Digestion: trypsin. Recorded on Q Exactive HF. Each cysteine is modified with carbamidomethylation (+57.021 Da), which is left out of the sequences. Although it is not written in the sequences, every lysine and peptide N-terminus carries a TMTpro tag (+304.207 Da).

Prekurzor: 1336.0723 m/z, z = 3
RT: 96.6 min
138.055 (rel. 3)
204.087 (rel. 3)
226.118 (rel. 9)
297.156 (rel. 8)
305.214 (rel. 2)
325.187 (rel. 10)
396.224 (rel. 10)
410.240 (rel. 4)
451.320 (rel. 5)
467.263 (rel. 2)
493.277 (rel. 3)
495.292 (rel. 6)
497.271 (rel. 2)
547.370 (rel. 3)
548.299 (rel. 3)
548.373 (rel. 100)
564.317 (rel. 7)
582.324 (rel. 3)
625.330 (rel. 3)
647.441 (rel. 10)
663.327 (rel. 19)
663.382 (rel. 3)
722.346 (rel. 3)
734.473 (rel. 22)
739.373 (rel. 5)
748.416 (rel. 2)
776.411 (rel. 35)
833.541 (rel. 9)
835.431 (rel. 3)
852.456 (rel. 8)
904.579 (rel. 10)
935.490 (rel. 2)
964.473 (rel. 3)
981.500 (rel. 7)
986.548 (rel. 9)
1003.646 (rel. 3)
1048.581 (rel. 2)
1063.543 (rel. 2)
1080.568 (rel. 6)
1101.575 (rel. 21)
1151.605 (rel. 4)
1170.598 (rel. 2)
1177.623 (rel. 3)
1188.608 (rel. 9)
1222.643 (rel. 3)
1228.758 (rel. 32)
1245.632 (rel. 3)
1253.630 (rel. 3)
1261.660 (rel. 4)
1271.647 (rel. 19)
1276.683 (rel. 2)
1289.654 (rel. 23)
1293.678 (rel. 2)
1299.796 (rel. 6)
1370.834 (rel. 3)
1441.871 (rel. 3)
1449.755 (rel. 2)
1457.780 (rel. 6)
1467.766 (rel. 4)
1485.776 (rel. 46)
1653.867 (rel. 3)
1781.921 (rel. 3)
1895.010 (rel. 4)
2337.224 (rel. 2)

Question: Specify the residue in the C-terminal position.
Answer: That is lysine (K).

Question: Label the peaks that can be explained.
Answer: 226.118 internal-PQ, 297.156 internal-PAQ, 305.214 cleaved tag, 325.187 internal-PQV, 396.224 internal-VPAQ, 410.240 internal-PAQL, 451.320 y1, 493.277 internal-PVPAQ, 495.292 internal-PQVAV, 497.271 internal-PAQLS, 548.299 b3, 548.373 y2, 582.324 internal-PQVAVS, 625.330 internal-PAQLSQ, 647.441 y3, 663.327 b4, 734.473 y4, 748.416 a5, 776.411 b5, 833.541 y5, 904.579 y6, 986.548 b7, 1003.646 y7, 1101.575 b8, 1170.598 b9-H2O, 1188.608 b9, 1228.758 y9, 1261.660 a10, 1271.647 b10-H2O, 1289.654 b10, 1299.796 y10, 1370.834 y11, 1441.871 y12, 1457.780 a12, 1467.766 b12-H2O, 1485.776 b12, 1653.867 b14, 1781.921 b15, 1895.010 b16, 2337.224 b20

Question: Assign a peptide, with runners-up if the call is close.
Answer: GGEDLPLDSTPVPAQLSQNLEVAAAPQVAVSVPK (secure)

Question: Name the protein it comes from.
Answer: Eukaryotic translation initiation factor 4 gamma 1 (Eif4g1, D3ZU13), residues 482 to 515 (not unique: other genes encoding it, 1).

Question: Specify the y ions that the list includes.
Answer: y1, y2, y3, y4, y5, y6, y7, y9, y10, y11 and y12.

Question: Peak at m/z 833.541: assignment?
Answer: m/z: 833.541 | Ion: y5 | Description: the last 5 residues (VSVPK), charge 1+

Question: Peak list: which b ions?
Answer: b3, b4, b5, b7, b8, b9, b10, b12, b14, b15, b16 and b20.